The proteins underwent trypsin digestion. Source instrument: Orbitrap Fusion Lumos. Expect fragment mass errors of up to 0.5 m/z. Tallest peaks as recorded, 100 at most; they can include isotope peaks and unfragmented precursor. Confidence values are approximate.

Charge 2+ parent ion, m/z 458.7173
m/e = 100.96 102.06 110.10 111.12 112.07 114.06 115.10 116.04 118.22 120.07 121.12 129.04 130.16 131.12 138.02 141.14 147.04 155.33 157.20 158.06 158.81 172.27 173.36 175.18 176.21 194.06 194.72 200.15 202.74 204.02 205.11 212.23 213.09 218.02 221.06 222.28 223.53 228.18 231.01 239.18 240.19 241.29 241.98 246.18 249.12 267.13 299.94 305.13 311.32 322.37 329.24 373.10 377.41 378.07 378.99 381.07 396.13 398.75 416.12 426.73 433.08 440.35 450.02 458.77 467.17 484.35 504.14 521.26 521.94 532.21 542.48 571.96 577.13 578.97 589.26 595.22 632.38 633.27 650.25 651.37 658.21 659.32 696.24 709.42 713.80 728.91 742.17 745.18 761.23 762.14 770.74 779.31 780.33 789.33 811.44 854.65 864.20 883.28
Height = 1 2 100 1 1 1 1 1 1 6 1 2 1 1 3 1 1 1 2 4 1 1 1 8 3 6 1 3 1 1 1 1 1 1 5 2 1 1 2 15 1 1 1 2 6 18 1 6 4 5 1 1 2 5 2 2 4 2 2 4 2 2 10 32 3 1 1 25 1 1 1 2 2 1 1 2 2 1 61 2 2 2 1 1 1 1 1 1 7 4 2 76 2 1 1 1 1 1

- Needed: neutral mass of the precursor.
  By the relation M = (m/z − 1.00728) × 2, M is 915.420 Da.

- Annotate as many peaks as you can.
  175.18 -> y1 +R | 322.37 -> y2 +F | 521.26 -> y4 +AQ | 650.25 -> y5 +E | 779.31 -> y6 +E | 267.13 -> b2 +HE | 396.13 -> b3 +E | 467.17 -> b4 +A | 158.06 -> y1-NH3 | 305.13 -> y2-NH3 | 761.23 -> y6-H2O | 249.12 -> b2-H2O | 378.07 -> b3-H2O | 239.18 -> a2 | 120.07 -> F immonium | 378.99 -> b3-H2O iso1 | 651.37 -> y5 iso1 | 762.14 -> y6-H2O iso1 | 780.33 -> y6 iso1

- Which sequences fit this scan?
  HEEAQFR
Reliability: 99%

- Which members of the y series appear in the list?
  y1, y2, y4, y5 and y6.